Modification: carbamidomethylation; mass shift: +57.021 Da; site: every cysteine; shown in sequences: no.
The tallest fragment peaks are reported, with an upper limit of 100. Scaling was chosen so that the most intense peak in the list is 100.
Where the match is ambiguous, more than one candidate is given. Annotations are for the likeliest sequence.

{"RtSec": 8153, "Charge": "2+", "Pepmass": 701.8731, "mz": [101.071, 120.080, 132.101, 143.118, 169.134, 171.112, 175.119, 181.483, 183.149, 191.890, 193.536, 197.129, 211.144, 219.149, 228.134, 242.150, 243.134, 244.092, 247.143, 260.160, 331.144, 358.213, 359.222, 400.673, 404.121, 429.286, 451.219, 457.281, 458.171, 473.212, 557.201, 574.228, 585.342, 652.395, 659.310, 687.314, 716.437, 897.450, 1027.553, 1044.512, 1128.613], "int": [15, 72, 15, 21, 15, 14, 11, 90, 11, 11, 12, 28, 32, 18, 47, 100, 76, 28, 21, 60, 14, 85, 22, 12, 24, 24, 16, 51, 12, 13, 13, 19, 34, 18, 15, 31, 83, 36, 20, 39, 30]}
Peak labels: y1 +L at 132.10, y2 +Q at 260.16, y3 +V at 359.22, y6 +PLF at 716.44, b2 +GI at 171.11, b5 +DQC at 574.23, b6 +I at 687.31, b8 +PL at 897.45, b9 +F at 1044.51, y2-H2O at 242.15, y2-NH3 at 243.13, b5-NH3 at 557.20, a2 at 143.12, internal-PLF at 358.21, internal-DQC at 404.12, internal-PLFV at 457.28, internal-PLFVQ at 585.34, imm. Q at 101.07, imm. F at 120.08
Ranking:
1. GIDQCIPLFVQL - 0.99
Chemical formula: C64H103N15O18S
Precursor error: -0.7 ppm
Observed mass: 1401.732 Da
Order taken from the database: G1-I2, D3-C5, P7-L8

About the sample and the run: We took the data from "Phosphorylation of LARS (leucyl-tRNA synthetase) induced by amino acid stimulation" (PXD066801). The sample was obtained from Homo sapiens. Recorded for this sample: strain: HEK293T; material: cells; genotype: overexpression of FLAG-tagged LARS; extract: anti-FLAG affinity purification, in-gel digest of LARS band. Enzymatic digestion was performed using trypsin. Instrument = Orbitrap Eclipse.